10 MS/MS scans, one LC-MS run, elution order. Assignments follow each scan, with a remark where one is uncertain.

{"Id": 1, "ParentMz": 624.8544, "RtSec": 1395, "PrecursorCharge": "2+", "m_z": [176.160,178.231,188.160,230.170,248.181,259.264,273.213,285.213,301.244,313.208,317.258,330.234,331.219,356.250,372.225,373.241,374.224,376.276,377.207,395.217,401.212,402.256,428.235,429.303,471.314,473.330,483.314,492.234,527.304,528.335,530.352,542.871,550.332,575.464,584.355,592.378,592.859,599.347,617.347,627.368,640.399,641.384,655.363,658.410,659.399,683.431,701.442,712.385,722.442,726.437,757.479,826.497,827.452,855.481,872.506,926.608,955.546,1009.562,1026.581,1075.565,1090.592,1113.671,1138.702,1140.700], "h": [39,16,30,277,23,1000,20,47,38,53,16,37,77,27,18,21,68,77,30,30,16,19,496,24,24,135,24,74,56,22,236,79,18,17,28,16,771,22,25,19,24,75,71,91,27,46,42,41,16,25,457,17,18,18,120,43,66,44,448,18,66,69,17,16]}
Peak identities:
- 376.276: y1 +K[TMT6plex]
- 473.330: y2 +P
- 530.352: y3 +G
- 658.410: y4 +Q
- 757.479: y5 +V
- 872.506: y6 +N[Deamidated]
- 377.207: b1 +[TMT6plex]-M[Oxidation]
- 492.234: b2 +N[Deamidated]
- 640.399: y4-H2O
- 641.384: y4-NH3
- 855.481: y6-NH3
- 428.235: b2-CH4SO
- 527.304: b3-CH4SO
- 655.363: b4-CH4SO
- 712.385: b5-CH4SO
- 592.859: p-CH4SO^2
- 230.170: whole tag
Top candidate: [TMT6plex]-M[Oxidation]N[Deamidated]VQGPK[TMT6plex]
How sure: 99%
Alternatives: none in contention
Neutral mass: 1247.694 Da

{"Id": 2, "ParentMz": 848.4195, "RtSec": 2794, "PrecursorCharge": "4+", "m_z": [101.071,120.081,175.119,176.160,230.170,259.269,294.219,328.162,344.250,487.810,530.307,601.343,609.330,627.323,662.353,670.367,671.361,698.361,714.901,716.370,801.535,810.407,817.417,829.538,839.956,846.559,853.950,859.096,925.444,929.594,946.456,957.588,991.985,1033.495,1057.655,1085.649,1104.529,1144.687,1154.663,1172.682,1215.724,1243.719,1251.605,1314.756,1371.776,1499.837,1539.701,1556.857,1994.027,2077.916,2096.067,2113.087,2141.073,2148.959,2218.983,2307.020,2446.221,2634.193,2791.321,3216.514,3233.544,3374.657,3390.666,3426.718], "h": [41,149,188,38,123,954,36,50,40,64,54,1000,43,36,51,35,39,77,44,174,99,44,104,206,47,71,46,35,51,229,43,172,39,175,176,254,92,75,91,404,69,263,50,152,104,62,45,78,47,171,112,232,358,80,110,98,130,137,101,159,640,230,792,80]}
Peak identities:
- 175.119: y1 +R
- 530.307: y4 +QQV
- 601.343: y5 +A
- 294.219: b1^2 +[TMT6plex]-K[TMT6plex]
- 829.538: b3 +QN
- 957.588: b4 +Q
- 1085.649: b5 +Q
- 1172.682: b6 +S
- 1243.719: b7 +A
- 1314.756: b8 +A
- 1371.776: b9 +G
- 1499.837: b10 +Q
- 1556.857: b11 +G
- 2141.073: b16
- 2446.221: b19 +FAS
- 698.361: y6-NH3
- 1154.663: b6-H2O
- 801.535: a3
- 929.594: a4
- 1057.655: a5
- 1144.687: a6
- 1215.724: a7
- 2113.087: a16
- 328.162: internal AQQ
- 101.071: Imm-Q
- 120.081: Imm-F
- 230.170: whole tag
Top candidate: [TMT6plex]-K[TMT6plex]QNQQSAAGQGQFGTEFASETNAQQVR and a sodium ion in place of a proton (+21.982 Da), position not fixed by the fragments
How sure: 90%
Alternatives: none in contention
Neutral mass: 3389.649 Da

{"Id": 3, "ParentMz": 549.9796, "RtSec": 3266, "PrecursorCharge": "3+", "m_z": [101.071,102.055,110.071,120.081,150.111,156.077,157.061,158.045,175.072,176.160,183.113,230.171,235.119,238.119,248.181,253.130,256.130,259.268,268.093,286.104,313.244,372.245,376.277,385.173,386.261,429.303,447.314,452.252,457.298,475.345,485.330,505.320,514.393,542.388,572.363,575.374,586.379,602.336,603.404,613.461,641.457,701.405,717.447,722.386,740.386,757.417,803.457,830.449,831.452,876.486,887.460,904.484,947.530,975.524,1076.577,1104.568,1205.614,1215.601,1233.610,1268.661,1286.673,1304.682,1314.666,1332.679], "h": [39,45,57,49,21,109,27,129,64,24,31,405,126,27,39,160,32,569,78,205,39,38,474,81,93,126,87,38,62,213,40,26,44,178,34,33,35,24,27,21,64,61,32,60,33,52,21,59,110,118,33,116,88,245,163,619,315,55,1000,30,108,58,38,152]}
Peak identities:
- 376.277: y1 +K[TMT6plex]
- 447.314: y2 +A
- 947.530: y6
- 1076.577: y7 +E
- 372.245: b2 +[TMT6plex]-AA
- 485.330: b3 +I
- 572.363: b4 +S
- 701.405: b5 +E
- 830.449: b6 +E
- 429.303: y2-H2O
- 102.055: Imm-E
- 230.171: whole tag
Top candidate: [TMT6plex]-AAISEEIQ[Deamidated]Q[Deamidated]AK[TMT6plex]
How sure: 30%
Alternatives: [TMT6plex]-AAISEEIQ[Deamidated]QAK[TMT6plex] picked at isotope +1 - 25%
Neutral mass: 1646.917 Da

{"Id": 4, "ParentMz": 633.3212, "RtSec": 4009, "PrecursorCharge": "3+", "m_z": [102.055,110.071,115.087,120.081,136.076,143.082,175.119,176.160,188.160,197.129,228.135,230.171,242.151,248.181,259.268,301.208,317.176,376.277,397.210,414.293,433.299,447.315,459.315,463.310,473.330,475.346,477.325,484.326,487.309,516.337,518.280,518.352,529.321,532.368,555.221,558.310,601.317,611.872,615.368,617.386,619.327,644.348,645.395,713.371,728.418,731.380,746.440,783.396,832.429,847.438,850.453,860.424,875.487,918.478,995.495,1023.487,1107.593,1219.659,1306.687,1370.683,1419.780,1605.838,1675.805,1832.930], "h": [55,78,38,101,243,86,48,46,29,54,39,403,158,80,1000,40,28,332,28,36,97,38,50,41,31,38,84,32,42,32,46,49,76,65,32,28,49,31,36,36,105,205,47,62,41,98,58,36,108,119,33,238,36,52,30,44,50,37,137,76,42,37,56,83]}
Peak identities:
- 376.277: y1 +K[TMT6plex]
- 459.315: y2 +T[Dehydrated]
- 645.395: y3 +W
- 746.440: y4 +T
- 875.487: y5 +E
- 301.208: b1 +[TMT6plex]-A
- 414.293: b2 +L
- 529.321: b3 +D
- 644.348: b4 +D
- 731.380: b5 +S
- 860.424: b6 +E
- 1023.487: b7 +Y
- 713.371: b5-H2O
- 832.429: a6
- 995.495: a7
- 102.055: Imm-E
- 136.076: Imm-Y
- 230.171: whole tag
Top candidate: [TMT6plex]-ALDDSEYETWT[Dehydrated]K[TMT6plex]
How sure: 50%
Alternatives: [TMT6plex]-ALDDSEYET[Dehydrated]WTK[TMT6plex] - 30%
Neutral mass: 1896.942 Da

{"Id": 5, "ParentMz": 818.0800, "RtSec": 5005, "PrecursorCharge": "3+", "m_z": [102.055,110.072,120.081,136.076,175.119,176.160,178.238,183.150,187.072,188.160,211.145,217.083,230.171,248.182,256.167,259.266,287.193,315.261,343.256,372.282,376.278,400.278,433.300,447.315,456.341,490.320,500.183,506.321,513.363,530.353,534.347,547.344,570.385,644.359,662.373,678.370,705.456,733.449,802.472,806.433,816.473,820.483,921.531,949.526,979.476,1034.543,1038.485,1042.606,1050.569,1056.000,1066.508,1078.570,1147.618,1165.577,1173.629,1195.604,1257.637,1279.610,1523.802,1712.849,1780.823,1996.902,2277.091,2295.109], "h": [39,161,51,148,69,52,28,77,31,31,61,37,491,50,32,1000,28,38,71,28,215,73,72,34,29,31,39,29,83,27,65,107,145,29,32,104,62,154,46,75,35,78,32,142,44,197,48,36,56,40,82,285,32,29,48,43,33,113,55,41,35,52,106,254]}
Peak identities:
- 175.119: y1 +R
- 1257.637: y10
- 1780.823: y15
- 1996.902: y17 +SE
- 343.256: b1 +[TMT6plex]-L
- 456.341: b2 +I
- 816.473: b6
- 1195.604: b9 +LE[Cation:Na]D
- 1523.802: b12 +INT
- 315.261: a1
- 102.055: Imm-E
- 136.076: Imm-Y
- 230.171: whole tag
Top candidate: [TMT6plex]-LISEGSLEDINTYQVSYNR with a sodium ion in place of a proton (+21.982 Da); the site is not settled
How sure: 40%
Alternatives: none in contention
Neutral mass: 2451.218 Da

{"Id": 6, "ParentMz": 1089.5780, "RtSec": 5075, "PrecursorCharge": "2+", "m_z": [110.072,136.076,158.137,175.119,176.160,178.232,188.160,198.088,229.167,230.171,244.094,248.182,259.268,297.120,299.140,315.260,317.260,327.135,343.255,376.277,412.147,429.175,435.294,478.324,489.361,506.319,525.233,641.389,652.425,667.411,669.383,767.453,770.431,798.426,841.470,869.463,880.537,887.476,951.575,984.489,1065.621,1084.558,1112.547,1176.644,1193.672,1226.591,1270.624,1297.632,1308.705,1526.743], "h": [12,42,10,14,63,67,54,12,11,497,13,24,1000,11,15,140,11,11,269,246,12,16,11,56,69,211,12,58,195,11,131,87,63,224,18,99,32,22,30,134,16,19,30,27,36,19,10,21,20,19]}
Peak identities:
- 376.277: y1 +K[TMT6plex]
- 489.361: y2 +I
- 652.425: y3 +Y
- 767.453: y4 +D
- 880.537: y5 +I
- 951.575: y6 +A
- 1065.621: y7 +N
- 1193.672: y8 +Q
- 1308.705: y9 +N[Deamidated]
- 343.255: b1 +[TMT6plex]-L
- 506.319: b2 +Y
- 669.383: b3 +Y
- 798.426: b4 +E
- 869.463: b5 +A
- 984.489: b6 +N[Deamidated]
- 1112.547: b7 +Q
- 1226.591: b8 +N
- 1297.632: b9 +A
- 1176.644: y8-NH3
- 315.260: a1
- 478.324: a2
- 641.389: a3
- 770.431: a4
- 841.470: a5
- 1084.558: a7
- 244.094: internal N[Deamidated]Q
- 299.140: internal YY-CO
- 327.135: internal YY
- 429.175: internal AN[Deamidated]QN
- 136.076: Imm-Y
- 230.171: whole tag
Top candidate: [TMT6plex]-LYYEAN[Deamidated]QNAIDYIK[TMT6plex] picked at isotope +1
How sure: 90%
Alternatives: none in contention
Neutral mass: 2177.141 Da (M+1 peak)

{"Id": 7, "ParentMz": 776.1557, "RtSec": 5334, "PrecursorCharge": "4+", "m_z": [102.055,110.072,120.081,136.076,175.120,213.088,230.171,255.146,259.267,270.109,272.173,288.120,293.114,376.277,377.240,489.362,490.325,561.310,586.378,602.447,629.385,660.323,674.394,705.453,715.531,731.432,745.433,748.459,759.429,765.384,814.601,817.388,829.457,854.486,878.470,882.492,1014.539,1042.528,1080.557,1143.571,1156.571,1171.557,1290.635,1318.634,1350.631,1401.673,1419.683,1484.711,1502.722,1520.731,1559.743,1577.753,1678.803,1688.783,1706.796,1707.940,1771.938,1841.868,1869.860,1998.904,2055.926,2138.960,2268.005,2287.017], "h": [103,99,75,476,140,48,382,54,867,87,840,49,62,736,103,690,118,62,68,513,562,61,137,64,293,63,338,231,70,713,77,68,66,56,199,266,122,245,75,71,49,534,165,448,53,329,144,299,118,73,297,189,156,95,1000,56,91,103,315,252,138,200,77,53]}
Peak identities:
- 376.277: y1 +K[TMT6plex]
- 489.362: y2 +L
- 602.447: y3 +L
- 715.531: y4 +I
- 814.601: y5 +V
- 561.310: b3 +[TMT6plex]-TET
- 674.394: b4 +I
- 745.433: b5 +A
- 882.492: b6 +H
- 1042.528: b7 +C[Carbamidomethyl]
- 1171.557: b8 +E
- 1318.634: b9 +F
- 1419.683: b10 +T
- 1520.731: b11 +T
- 1577.753: b12 +G
- 1706.796: b13 +E
- 1869.860: b14 +Y
- 1998.904: b15 +E
- 2055.926: b16 +G
- 1401.673: b10-H2O
- 1502.722: b11-H2O
- 1559.743: b12-H2O
- 1688.783: b13-H2O
- 2138.960: b17-H2O
- 2268.005: b18-H2O
- 1143.571: a8
- 1290.635: a9
- 1678.803: a13
- 1841.868: a14
- 270.109: internal TGE-H2O
- 288.120: internal TGE
- 293.114: internal EY
- 102.055: Imm-E
- 110.072: Imm-H
- 120.081: Imm-F
- 136.076: Imm-Y
- 230.171: whole tag
Top candidate: [TMT6plex]-TETIAHC[Carbamidomethyl]EFTTGEYEGTEVILLK[TMT6plex] picked at isotope +2
How sure: 99%
Alternatives: none in contention
Neutral mass: 3100.594 Da (M+2 peak)

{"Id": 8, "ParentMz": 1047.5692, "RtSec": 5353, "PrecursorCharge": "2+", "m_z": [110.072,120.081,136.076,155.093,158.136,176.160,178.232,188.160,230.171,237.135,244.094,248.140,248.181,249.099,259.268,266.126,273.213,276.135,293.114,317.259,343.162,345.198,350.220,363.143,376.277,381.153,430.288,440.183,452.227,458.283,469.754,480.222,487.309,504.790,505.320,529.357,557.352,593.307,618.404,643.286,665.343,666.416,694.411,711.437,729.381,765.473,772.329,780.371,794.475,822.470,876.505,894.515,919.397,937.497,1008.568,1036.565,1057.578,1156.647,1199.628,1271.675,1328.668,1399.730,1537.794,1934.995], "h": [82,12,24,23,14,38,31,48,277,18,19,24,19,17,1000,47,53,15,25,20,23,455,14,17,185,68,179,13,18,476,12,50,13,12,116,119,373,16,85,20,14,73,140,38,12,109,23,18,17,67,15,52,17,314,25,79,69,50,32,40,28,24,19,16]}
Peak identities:
- 376.277: y1 +K[TMT6plex]
- 505.320: y2 +E
- 618.404: y3 +L
- 765.473: y4 +F
- 894.515: y5 +E
- 1057.578: y6 +Y
- 1156.647: y7 +V
- 1271.675: y8 +D
- 1399.730: y9 +Q
- 345.198: b1 +[TMT6plex]-D
- 458.283: b2 +L
- 557.352: b3 +V
- 694.411: b4 +H
- 822.470: b5 +Q
- 937.497: b6 +D
- 1036.565: b7 +V
- 1199.628: b8 +Y
- 1328.668: b9 +E
- 487.309: y2-H2O
- 876.505: y5-H2O
- 430.288: a2
- 529.357: a3
- 666.416: a4
- 794.475: a5
- 1008.568: a7
- 237.135: internal VH
- 244.094: internal QD
- 266.126: internal HQ
- 293.114: internal YE
- 343.162: internal QDV
- 350.220: internal LVH
- 381.153: internal HQD
- 440.183: internal YEF
- 480.222: internal VHQD
- 110.072: Imm-H
- 120.081: Imm-F
- 136.076: Imm-Y
- 230.171: whole tag
Top candidate: [TMT6plex]-DLVHQDVYEFLEK[TMT6plex] picked at isotope +1
How sure: 99%
Alternatives: none in contention
Neutral mass: 2093.124 Da (M+1 peak)

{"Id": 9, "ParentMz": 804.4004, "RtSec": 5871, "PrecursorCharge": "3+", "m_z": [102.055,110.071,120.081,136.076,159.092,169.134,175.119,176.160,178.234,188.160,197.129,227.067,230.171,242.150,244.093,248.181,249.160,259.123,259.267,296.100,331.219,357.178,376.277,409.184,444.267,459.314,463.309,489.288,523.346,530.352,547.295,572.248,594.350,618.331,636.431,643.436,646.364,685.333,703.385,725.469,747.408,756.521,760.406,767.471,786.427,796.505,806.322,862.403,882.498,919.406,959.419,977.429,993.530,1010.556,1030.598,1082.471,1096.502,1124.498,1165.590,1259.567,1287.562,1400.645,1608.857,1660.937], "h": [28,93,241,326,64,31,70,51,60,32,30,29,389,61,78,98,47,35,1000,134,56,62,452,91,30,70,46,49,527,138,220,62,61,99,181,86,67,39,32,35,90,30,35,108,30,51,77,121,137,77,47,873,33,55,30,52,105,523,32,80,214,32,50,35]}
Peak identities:
- 376.277: y1 +K[TMT6plex]
- 523.346: y2 +F
- 636.431: y3 +I
- 767.471: y4 +M
- 882.498: y5 +D
- 1010.556: y6 +Q
- 331.219: b1 +[TMT6plex]-T
- 489.288: b3 +GT
- 618.331: b4 +E
- 862.403: b6 +ED
- 977.429: b7 +D
- 1124.498: b8 +F
- 1287.562: b9 +Y
- 1400.645: b10 +L
- 993.530: y6-NH3
- 959.419: b7-H2O
- 1096.502: a8
- 1259.567: a9
- 242.150: internal LQ
- 244.093: internal QD
- 357.178: internal LQD
- 102.055: Imm-E
- 120.081: Imm-F
- 136.076: Imm-Y
- 230.171: whole tag
Top candidate: [TMT6plex]-TGTEEDDFYLQDMIFK[TMT6plex] picked at isotope +1
How sure: 99%
Alternatives: none in contention
Neutral mass: 2410.179 Da (M+1 peak)

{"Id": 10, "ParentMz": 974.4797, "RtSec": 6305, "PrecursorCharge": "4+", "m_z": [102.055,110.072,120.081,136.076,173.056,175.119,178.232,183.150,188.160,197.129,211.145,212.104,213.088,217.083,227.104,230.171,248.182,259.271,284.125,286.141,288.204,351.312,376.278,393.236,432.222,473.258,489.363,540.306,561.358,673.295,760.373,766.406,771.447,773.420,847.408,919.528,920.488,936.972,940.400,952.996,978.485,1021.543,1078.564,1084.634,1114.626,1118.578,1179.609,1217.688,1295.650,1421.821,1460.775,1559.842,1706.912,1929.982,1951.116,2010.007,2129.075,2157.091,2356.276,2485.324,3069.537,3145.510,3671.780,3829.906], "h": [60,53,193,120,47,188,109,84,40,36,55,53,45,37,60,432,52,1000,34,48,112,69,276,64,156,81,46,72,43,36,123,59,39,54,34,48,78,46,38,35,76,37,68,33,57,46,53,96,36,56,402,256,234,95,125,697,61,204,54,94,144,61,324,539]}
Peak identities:
- 175.119: y1 +R
- 432.222: y4 +GAE
- 773.420: y7 +IIN[Deamidated]
- 920.488: y8 +F
- 1021.543: y9 +T
- 1078.564: y10 +G
- 1179.609: y11 +T
- 1217.688: b7
- 1460.775: b9 +QD
- 1559.842: b10 +V
- 1706.912: b11 +F
- 2010.007: b14 +MGD
- 2157.091: b15 +F
- 2129.075: a15
- 286.141: internal GEV
- 102.055: Imm-E
- 120.081: Imm-F
- 230.171: whole tag
Top candidate: [TMT6plex]-ETGEVK[TMT6plex]DQDVFMGDFPIMTDTGTFIIN[Deamidated]GAER picked at isotope +2
How sure: 90%
Alternatives: none in contention
Neutral mass: 3893.890 Da (M+2 peak)

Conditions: Taxonomy: Bacillus subtilis PY79. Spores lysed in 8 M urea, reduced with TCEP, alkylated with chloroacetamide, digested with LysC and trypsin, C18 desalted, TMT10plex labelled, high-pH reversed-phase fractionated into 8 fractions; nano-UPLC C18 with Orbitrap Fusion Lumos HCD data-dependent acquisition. The sample: strain: PY79; material: mature spores; extract: high pH reversed-phase peptide fraction; fraction: 3. Protease used: trypsin.